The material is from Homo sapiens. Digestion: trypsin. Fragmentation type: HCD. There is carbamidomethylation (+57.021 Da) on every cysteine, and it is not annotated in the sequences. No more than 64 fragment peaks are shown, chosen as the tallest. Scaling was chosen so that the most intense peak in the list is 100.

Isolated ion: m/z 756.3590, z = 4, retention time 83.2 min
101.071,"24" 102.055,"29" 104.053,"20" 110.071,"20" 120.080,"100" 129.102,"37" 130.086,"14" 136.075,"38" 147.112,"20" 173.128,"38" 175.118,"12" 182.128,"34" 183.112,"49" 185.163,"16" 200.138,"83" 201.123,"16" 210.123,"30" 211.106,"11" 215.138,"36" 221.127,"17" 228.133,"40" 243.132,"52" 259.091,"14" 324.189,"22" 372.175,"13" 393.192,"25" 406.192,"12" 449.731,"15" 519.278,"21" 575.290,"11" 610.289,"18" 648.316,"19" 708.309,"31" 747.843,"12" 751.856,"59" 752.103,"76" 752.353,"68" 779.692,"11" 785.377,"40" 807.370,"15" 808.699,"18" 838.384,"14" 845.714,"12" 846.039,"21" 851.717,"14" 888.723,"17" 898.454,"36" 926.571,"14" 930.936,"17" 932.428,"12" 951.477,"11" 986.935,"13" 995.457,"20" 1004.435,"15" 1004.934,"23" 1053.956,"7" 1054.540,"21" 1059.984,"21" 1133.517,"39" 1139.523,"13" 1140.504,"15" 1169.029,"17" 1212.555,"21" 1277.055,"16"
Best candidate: QVLEESAFEEMERDFQGVLHELSGDK
Estimated confidence: 99%
Close rivals: n/a
Molecular formula: C130H200N34O47S; Monoisotopic mass: 3021.4026 Da; Precursor mass error: +1.4 ppm; Protein's organism: Homo sapiens; Neutral mass: 3021.407 Da; Residues the ladder does not order: Q1-V2, L3-E4, M11-Q16, G17-V18, S23-D25
Fragment matches: 147.11 (y1), 406.19 (y4), 519.28 (y5), 648.32 (y6), 785.38 (y7), 393.19 (y7 2+), 898.45 (y8), 449.73 (y8 2+), 1054.54 (y10), 930.94 (y16 2+), 995.46 (y17 2+), 1059.98 (y18 2+), 1133.52 (y19 2+), 1169.03 (y20 2+), 779.69 (y20 3+), 1212.56 (y21 2+), 808.70 (y21 3+), 1277.06 (y22 2+), 851.72 (y22 3+), 932.43 (y24 3+), 228.13 (b2), 129.10 (y1-H2O), 130.09 (y1-NH3), 986.94 (y17-NH3 2+), 210.12 (b2-H2O), 211.11 (b2-NH3), 324.19 (b3-NH3), 1004.44 (b17-H2O 2+), 1004.93 (b17-NH3 2+), 1053.96 (b18-H2O 2+), 101.07 (a1), 200.14 (a2), 751.86 (parent-H2O 4+), 752.10 (parent-NH3 4+), 173.13 (int(LS-CO)), 183.11 (int(LS-H2O)), 201.12 (int(LS)), 215.14 (int(LE-CO)), 243.13 (int(LE)), 259.09 (int(EE)), 372.18 (int(LEE)), 102.06 (immonium E), 104.05 (immonium M), 110.07 (immonium H), 120.08 (immonium F), 752.35 (parent-NH3 4+ isotope)